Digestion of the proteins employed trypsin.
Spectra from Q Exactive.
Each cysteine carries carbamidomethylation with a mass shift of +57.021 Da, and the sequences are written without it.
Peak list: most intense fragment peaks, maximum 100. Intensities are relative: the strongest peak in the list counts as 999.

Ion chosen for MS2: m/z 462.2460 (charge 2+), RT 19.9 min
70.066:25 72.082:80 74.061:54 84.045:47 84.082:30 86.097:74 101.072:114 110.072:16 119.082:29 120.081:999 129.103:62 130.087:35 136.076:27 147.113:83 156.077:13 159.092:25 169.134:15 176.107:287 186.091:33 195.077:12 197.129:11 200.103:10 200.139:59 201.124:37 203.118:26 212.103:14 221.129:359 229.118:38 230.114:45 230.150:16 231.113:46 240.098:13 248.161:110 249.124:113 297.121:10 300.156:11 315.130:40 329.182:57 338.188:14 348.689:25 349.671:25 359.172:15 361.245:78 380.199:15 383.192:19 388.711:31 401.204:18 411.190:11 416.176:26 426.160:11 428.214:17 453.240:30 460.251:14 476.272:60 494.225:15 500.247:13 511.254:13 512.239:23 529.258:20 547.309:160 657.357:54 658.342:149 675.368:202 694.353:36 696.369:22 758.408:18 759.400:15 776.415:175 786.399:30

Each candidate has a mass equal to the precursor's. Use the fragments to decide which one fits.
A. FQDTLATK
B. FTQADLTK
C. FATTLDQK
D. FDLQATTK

Candidate B. Matched b and y fragment ions: 4 for A, 10 for B, 3 for C and 4 for D.

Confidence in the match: confident
Identified fragments:
147.113 → y1 +K
248.161 → y2 +T
361.245 → y3 +L
476.272 → y4 +D
547.309 → y5 +A
675.368 → y6 +Q
338.188 → y6(2+)
776.415 → y7 +T
388.711 → y7(2+)
249.124 → b2 +FT
129.103 → y1-18
130.087 → y1-17
230.150 → y2-18
657.357 → y6-18
329.182 → y6-18(2+)
758.408 → y7-18
380.199 → y7-17(2+)
231.113 → b2-18
359.172 → b3-18
221.129 → a2
453.240 → precursor-18(2+)
200.103 → int QA
201.124 → int DL-28
212.103 → int TQ-18
229.118 → int DL
230.114 → int TQ
300.156 → int ADL
315.130 → int QAD
401.204 → int ADLT
416.176 → int TQAD
428.214 → int QADL
74.061 → immonium T
84.045 → immonium Q-17
84.082 → immonium K-17
86.097 → immonium L/I
101.072 → immonium Q
120.081 → immonium F
759.400 → y7-18 13C